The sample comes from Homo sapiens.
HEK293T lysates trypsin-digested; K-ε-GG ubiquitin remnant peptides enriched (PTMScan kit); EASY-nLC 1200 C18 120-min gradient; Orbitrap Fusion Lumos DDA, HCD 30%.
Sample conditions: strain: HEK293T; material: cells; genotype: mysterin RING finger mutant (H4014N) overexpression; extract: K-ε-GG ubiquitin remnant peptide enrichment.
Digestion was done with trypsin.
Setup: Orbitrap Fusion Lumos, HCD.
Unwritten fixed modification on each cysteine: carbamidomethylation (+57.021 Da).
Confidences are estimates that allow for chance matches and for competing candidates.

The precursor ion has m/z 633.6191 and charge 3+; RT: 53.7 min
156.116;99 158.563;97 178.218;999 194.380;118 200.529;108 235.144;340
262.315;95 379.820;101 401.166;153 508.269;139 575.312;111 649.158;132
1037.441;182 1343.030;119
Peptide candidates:
* YVENNK(+114.04)NADNDWFR, probability 60%
Precursor neutral mass: 1897.835 Da
Annotated peaks:
y(3) +WFR 508.269
y(8) 1037.441
a(2) 235.144